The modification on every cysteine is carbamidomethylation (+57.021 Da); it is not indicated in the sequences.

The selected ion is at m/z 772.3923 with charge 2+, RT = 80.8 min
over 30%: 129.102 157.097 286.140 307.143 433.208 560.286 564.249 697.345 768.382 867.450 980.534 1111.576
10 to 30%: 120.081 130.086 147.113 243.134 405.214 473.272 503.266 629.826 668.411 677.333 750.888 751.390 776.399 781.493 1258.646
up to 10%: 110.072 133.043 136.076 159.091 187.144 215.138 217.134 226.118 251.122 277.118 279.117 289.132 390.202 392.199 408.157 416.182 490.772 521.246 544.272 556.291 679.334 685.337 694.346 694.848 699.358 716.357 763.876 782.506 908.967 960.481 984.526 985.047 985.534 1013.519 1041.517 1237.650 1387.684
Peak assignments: [(433.208, "b3"), (286.140, "b2"), (768.382, "y7"), (560.286, "y5"), (867.450, "y8"), (980.534, "y9"), (157.097, "b1"), (697.345, "y6"), (564.249, "b4"), (129.102, "a1"), (1111.576, "y10"), (307.143, "y2"), (1258.646, "y11"), (677.333, "b5"), (120.081, "imm(F)"), (503.266, "y4"), (629.826, "y11^2+"), (147.113, "y1"), (130.086, "y1-NH3"), (776.399, "b6"), (405.214, "a3"), (1237.650, "b11"), (763.876, "p-NH3^2+"), (694.848, "y12^2+ isotope"), (694.346, "y12^2+"), (1041.517, "b9"), (110.072, "imm(H)"), (490.772, "y9^2+"), (279.117, "int(FM)"), (556.291, "y10^2+"), (277.118, "int(EF)"), (1387.684, "y12"), (1013.519, "a9"), (289.132, "y2-H2O"), (392.199, "int(FML)"), (685.337, "y12-H2O^2+"), (408.157, "int(EFM)"), (251.122, "int(FM-CO)"), (133.043, "imm(C(cam))"), (521.246, "int(EFML)")]
Candidates: {"(+43.01)-LEFMLVAHGPVCK": 0.99}
Modifications: carbamylation on the N-terminus | Molecular formula: C69H110N18O18S2 | Theoretical neutral mass: 1542.7687 Da | Precursor error: +0.9 ppm | Intensity explained: 84% | Backbone bonds with an ion: 11 of 12 | Protein's organism: Homo sapiens | Neutral mass: 1542.770 Da

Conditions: Species sampled: Homo sapiens. Conditions of this sample: strain: U2OS; treatment: untreated; time: 0 h; extract: His10-SUMO-2 conjugate purification (denaturing). Digestion: trypsin. The spectra were recorded with HCD fragmentation.